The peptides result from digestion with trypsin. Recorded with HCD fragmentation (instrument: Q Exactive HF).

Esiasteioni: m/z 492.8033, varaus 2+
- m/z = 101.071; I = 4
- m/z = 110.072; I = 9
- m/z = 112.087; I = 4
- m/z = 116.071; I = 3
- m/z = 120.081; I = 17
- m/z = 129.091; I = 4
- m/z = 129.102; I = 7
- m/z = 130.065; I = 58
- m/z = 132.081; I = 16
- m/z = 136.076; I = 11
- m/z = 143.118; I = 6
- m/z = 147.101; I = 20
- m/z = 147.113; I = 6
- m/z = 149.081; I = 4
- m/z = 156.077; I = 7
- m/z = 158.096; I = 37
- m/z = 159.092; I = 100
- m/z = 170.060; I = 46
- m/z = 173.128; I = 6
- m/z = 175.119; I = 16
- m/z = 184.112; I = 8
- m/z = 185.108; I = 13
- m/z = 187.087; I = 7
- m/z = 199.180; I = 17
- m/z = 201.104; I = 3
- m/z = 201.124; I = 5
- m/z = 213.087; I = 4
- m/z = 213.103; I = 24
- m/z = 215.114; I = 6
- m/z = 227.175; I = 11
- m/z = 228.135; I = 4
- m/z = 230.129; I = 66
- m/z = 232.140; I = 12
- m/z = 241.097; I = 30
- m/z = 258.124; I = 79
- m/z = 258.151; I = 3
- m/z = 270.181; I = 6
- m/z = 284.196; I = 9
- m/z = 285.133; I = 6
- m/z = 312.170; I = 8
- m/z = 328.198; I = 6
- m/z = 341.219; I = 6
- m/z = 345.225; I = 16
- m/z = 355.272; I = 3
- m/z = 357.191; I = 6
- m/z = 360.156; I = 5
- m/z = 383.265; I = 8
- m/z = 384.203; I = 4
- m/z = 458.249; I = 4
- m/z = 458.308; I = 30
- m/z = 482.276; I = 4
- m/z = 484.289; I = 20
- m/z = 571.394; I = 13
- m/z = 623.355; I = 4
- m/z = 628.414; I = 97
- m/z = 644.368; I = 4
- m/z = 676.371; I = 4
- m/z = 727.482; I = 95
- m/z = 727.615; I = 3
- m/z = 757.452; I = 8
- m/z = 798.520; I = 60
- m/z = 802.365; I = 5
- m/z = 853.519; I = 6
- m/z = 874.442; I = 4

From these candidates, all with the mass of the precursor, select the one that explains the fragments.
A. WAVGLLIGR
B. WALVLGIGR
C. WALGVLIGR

Candidate A.

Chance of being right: 0.99
Peak assignments:
immonium R-NH3 112.087
immonium W 159.092
y1 175.119
int(LL-CO) 199.180
y2-NH3 215.114
int(LL) 227.175
int(AVG) 228.135
a2 230.129
y2 232.140
b2 258.124
int(VGL) 270.181
int(GLL) 284.196
y3-NH3 328.198
int(AVGL) 341.219
y3 345.225
b3 357.191
int(VGLL) 383.265
y4 458.308
prec-NH3²⁺ 484.289
y5 571.394
y6 628.414
y7 727.482
y8 798.520